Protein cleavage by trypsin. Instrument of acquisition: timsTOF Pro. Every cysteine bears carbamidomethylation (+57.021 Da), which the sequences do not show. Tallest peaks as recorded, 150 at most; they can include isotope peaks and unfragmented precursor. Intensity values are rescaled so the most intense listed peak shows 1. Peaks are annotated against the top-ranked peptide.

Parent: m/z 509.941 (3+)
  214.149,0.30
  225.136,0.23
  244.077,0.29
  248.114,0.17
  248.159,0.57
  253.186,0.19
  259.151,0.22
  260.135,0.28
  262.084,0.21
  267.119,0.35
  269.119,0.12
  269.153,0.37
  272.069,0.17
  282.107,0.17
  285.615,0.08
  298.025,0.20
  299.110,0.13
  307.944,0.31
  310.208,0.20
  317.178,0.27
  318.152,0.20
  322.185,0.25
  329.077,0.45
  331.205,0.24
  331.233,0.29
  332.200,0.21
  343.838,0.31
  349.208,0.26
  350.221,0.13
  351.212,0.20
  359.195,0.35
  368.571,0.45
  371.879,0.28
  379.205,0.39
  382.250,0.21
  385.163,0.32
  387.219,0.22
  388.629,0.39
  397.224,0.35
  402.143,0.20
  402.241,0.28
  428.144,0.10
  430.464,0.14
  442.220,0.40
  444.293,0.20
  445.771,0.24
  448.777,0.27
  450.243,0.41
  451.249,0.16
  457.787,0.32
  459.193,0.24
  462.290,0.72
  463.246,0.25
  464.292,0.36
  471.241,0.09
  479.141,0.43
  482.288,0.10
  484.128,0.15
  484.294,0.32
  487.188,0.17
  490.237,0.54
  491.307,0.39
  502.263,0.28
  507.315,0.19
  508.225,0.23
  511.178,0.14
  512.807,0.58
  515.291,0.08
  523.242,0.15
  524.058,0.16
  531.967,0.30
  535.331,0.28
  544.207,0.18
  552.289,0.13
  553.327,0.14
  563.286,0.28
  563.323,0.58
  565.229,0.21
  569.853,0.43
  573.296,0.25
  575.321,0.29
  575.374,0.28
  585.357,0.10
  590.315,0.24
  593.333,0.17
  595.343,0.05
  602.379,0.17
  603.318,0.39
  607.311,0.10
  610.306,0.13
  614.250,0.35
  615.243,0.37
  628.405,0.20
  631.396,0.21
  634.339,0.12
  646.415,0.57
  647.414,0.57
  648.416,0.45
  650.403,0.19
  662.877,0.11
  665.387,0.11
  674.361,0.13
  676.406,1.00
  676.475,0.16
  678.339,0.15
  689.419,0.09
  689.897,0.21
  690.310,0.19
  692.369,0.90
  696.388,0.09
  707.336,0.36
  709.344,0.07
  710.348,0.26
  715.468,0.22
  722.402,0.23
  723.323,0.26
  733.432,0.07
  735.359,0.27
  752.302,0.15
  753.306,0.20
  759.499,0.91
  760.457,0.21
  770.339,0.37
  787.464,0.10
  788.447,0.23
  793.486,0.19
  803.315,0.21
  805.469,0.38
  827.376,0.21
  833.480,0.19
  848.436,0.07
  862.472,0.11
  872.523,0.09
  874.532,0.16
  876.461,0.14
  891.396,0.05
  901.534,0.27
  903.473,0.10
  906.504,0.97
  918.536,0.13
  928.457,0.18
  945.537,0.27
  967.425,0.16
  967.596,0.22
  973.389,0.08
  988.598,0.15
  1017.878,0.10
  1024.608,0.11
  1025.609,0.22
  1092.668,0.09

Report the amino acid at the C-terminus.
K (lysine).

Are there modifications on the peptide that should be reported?
No, nothing to report.

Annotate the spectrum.
* 244.077 = b2-H2O
* 248.159 = y2
* 262.084 = b2
* 349.208 = y3
* 385.163 = b7++
* 448.777 = y8++
* 462.290 = y4
* 484.294 = y9++
* 512.807 = y10++
* 575.374 = y5
* 590.315 = b11++
* 614.250 = b6-H2O
* 628.405 = y6-H2O
* 646.415 = y6
* 759.499 = y7
* 967.596 = y9
* 1024.608 = y10

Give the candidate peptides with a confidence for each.
#1 CTEIGAHLAILTTK - 0.99

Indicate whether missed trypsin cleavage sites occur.
No site was missed.

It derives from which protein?
C-type lectin domain-containing protein (LOC116049739, A0A8D0AH57, Sander lucioperca), residues 108 to 121.